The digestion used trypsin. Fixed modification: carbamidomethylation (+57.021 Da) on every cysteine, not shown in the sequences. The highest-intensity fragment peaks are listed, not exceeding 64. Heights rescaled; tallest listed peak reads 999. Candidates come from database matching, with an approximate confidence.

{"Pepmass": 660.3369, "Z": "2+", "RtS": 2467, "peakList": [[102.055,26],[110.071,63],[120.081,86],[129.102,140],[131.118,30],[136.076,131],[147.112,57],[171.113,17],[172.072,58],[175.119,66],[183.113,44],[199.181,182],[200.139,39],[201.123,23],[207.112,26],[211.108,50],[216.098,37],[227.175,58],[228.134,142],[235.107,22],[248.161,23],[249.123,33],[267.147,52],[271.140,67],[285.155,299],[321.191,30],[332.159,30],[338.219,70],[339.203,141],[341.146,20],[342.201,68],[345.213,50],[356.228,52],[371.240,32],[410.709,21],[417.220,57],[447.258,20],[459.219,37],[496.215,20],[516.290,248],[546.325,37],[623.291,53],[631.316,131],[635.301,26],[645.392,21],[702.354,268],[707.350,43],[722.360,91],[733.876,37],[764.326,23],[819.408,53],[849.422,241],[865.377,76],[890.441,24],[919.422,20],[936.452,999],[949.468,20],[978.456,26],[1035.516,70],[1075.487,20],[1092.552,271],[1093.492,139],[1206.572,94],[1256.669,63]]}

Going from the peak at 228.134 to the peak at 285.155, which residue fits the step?
That is a gap of 57.021, so it matches glycine (G) (residue mass 57.021).

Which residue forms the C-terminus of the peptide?
Arginine, i.e. R.

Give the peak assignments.
y(1) at 175.12 | y(3) at 417.22 | y(4) at 516.29 | y(5) at 631.32 | y(6) at 702.35 | y(7) at 849.42 | y(8) at 936.45 | y(9) at 1035.52 | y(10) at 1092.55 | y(11) at 1206.57 | b(2) at 228.13 | b(3) at 285.16 | y(8)-NH3 at 919.42 | b(2)-NH3 at 211.11 | b(3)-H2O at 267.15 | a(2) at 200.14 | int. NG at 172.07 | int. SF-CO at 207.11 | int. SF at 235.11 | int. NGV at 271.14 | imm F at 120.08

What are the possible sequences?
INGVSFADVQNR, 0.99
Probable co-eluting peptide: LLDLTEEETEK (2+, m/z 660.33): y(1) at 147.11 | b(2) at 227.18 | b(3) at 342.20 | y(6) at 764.33 | y(7) at 865.38 | y(8) at 978.46 | y(9) at 1093.49